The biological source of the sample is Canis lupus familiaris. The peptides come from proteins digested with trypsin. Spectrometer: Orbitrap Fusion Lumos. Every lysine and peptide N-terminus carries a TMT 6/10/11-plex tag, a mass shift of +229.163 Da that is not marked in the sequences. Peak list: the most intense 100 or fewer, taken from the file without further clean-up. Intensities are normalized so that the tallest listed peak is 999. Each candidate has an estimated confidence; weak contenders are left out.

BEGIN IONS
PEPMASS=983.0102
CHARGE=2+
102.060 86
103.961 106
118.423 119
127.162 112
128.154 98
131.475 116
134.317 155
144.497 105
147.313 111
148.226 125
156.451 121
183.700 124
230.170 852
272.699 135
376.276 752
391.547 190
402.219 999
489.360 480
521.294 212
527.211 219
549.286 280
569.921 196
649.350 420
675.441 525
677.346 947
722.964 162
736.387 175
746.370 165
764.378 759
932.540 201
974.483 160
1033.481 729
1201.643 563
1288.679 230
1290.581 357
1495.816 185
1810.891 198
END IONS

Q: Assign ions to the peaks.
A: 376.28 [y1 +K]; 489.36 [y2 +L]; 675.44 [y3 +W]; 932.54 [y5 +QE]; 1201.64 [y8 +PGD]; 1288.68 [y9 +S]; 402.22 [b2 +GD]; 549.29 [b3 +F]; 677.35 [b4 +Q]; 764.38 [b5 +S]; 1033.48 [b8 +PGD]; 1290.58 [b10 +QE]; 746.37 [b5-H2O]; 521.29 [a3]; 649.35 [a4]; 736.39 [a5]; 527.21 [int PGDQE]; 230.17 [tag ion]

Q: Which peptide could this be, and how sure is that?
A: GDFQSPGDQEWLK
P(correct): 99%
Other possibilities: n/a

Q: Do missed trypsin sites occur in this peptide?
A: The peptide contains none.

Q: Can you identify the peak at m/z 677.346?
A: m/z 677.346, ion b4, the first 4 residues (GDFQ), charge 1+.

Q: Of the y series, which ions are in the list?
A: y1, y2, y3, y5, y8 and y9.